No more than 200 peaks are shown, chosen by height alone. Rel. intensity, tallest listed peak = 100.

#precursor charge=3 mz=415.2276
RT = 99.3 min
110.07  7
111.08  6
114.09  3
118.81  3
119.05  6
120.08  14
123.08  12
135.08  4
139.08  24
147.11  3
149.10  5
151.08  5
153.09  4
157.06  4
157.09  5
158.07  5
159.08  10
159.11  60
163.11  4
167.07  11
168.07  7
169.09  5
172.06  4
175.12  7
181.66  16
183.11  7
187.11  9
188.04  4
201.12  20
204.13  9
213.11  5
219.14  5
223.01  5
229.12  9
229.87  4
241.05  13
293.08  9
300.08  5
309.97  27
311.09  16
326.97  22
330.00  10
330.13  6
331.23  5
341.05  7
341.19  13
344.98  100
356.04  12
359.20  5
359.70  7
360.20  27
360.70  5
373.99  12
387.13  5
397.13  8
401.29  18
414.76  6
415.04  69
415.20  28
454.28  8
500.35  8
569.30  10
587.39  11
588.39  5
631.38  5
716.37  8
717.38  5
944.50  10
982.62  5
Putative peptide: SVLDLFDLHGK
P(correct): 99%
Modifications: none
Formula: C57H90N14O17
Mass error: +0.1 ppm
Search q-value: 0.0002
From protein: Probable short-chain type dehydrogenase/reductase (Rv1928c, P95286)
Location: 2-12
Organism: Mycobacterium tuberculosis
Stretches of unproven order: S1-V2, L3-L5
Ion assignments: 147.11 -> y1 +K | 204.13 -> y2 +G | 341.19 -> y3 +H | 454.28 -> y4 +L | 569.30 -> y5 +D | 716.37 -> y6 +F | 187.11 -> b2 +SV | 159.11 -> a2 | 110.07 -> H immonium | 120.08 -> F immonium | 717.38 -> y6 13C

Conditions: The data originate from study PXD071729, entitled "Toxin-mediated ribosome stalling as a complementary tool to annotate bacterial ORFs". Sample origin: Mycobacterium tuberculosis H37Rv. Proteolysis was carried out with trypsin. Note that the instrument was Orbitrap Eclipse.